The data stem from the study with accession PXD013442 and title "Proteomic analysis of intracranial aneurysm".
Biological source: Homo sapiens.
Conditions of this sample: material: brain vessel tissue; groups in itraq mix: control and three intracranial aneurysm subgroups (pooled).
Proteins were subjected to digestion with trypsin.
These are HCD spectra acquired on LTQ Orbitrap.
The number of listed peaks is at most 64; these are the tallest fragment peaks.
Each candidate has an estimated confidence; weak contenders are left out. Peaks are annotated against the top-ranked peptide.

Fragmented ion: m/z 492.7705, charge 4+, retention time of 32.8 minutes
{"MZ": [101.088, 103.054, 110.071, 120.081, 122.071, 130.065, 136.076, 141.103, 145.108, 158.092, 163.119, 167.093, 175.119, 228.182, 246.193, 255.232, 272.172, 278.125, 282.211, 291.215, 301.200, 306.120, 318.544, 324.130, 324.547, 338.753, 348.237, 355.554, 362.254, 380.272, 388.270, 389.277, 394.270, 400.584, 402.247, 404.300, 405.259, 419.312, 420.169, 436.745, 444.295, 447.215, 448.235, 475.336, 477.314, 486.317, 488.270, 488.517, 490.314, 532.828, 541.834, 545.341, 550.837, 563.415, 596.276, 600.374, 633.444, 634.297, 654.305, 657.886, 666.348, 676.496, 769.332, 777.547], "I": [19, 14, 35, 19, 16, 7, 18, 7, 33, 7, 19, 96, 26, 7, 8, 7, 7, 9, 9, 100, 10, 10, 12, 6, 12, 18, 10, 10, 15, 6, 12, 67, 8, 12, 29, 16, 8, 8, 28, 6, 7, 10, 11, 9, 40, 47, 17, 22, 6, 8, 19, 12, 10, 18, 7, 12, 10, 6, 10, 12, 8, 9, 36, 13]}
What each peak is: 110.071: immonium H, 136.076: immonium Y, 145.108: whole tag, 282.211: y2(2+), 291.215: y1, 306.120: int(EH(+57.02)-H2O), 324.130: int(EH(+57.02)), 324.547: y5(3+), 338.753: y3(2+), 380.272: y4-H2O(2+), 389.277: y4(2+), 400.584: y7(3+), 477.314: y5-H2O(2+), 486.317: y5(2+), 488.270: precursor-H2O(4+), 488.517: precursor-NH3(4+), 541.834: y6-H2O(2+), 550.837: y6(2+), 563.415: y2, 600.374: y7(2+), 654.305: b4, 657.886: y8(2+), 676.496: y3, 769.332: b5, 777.547: y4
Leading candidate: (+144.10)-MTNYDVEH(+57.02)TIK(+144.10)K(+144.10) - probable, 85%
Modifications: an iTRAQ 4-plex tag on the N-terminus, carbamidomethylation on H8, an iTRAQ 4-plex tag on K11 and an iTRAQ 4-plex tag on K12; Elemental formula: C78[13C]9H142N21[15N]3O25S; Calculated monoisotopic mass: 1967.0512 Da; Mass error: +0.9 ppm; Explained intensity: 52%; Bonds covered: 8 of 11; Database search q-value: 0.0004; Species: Homo sapiens